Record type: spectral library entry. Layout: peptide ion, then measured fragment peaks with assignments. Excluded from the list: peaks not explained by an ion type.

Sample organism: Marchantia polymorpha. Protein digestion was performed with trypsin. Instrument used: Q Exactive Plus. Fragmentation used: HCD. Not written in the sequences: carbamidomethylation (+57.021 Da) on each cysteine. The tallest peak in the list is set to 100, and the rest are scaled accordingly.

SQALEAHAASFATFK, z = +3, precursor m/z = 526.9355
101.07 15 imm. Q
102.06 23 imm. E
110.07 39 imm. H
115.09 26 AA-28 internal
120.08 84 imm. F
129.10 72 y1-18
130.09 56 y1-17
143.08 19 AA internal
147.11 57 y1
199.07 20 b2-17
209.10 15 AH internal
215.14 17 LE-28 internal
216.10 100 b2
243.13 13 LE internal
287.13 13 b3
294.18 27 y2
395.23 14 y3
490.25 42 y9^2
646.83 30 y12^2
673.35 12 y13-18^2
682.35 89 y13^2
700.36 13 y6
737.87 27 y14-17^2
771.40 37 y7
842.44 53 y8
979.49 23 y9
1050.53 13 y10
Match probability: 0.99

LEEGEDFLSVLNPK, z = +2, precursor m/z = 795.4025
102.06 18 imm. E
120.08 24 imm. F
129.10 14 y1-18
130.09 8 y1-17
147.11 21 y1
185.16 6 VL-28 internal
187.07 13 EG internal
201.12 11 LS internal
213.16 10 VL internal
215.14 98 a2
226.15 11 y2-18
228.13 6 LN internal
235.11 35 DF-28 internal
241.08 8 EE-18 internal
243.13 100 b2
244.16 59 y2
259.09 12 EE internal
263.10 14 DF internal
298.10 14 EEG-18 internal
302.10 6 GED internal
316.11 12 EEG internal
341.18 9 y3-17
358.21 38 y3
372.18 15 b3
431.14 7 EGED internal
471.29 26 y4
508.28 7 y9-17^2
570.36 18 y5
657.39 58 y6
770.48 49 y7
786.40 8 prec-18^2
917.55 27 y8
1032.57 42 y9
1161.61 15 y10
1218.63 50 y11
1329.65 9 y12-18
1347.67 53 y12
Match probability: 0.90